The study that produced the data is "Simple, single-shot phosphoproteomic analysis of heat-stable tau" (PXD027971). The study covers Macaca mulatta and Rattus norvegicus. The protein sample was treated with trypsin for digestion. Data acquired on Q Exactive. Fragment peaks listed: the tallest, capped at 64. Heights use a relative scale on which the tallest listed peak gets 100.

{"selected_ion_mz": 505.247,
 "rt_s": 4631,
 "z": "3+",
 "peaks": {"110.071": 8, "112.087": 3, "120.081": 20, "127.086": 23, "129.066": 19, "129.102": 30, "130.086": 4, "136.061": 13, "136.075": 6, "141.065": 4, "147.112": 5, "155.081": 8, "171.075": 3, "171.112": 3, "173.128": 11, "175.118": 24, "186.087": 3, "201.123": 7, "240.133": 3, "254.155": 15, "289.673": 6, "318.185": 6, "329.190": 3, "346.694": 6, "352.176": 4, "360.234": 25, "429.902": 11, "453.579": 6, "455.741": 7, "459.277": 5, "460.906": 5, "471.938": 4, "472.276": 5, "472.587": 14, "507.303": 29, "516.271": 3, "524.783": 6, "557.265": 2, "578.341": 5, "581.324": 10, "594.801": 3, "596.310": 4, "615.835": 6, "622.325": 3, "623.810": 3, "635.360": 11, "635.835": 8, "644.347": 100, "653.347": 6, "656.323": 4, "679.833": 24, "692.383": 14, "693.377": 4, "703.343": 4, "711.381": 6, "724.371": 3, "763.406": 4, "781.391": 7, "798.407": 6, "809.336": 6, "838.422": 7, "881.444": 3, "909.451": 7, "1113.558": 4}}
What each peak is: 175.118: y1, 360.234: y3, 507.303: y4, 254.155: y4++, 578.341: y5, 289.673: y5++, 635.360: y6, 318.185: y6++, 692.383: y7, 346.694: y7++, 524.783: y10++, 581.324: y11++, 129.066: b2, 186.087: b3, 516.271: y10-NH3++, 615.835: y12-H3PO4++, 644.347: y13-H3PO4++, 724.371: b8-H3PO4, 781.391: b9-H3PO4, 838.422: b10-H3PO4, 909.451: b11-H3PO4, 472.587: prec-H3PO4+++, 112.087: R-NH3 immonium, 120.081: F immonium
Call: GAGS[Phospho]IREAGGAFGKR [99%]
Elemental formula: C60H101N22O22P | Bonds covered: 10 of 14 | Measured neutral mass: 1512.719 Da | Residues whose order the peaks leave open: G1-A2, R6-A8, G13-K14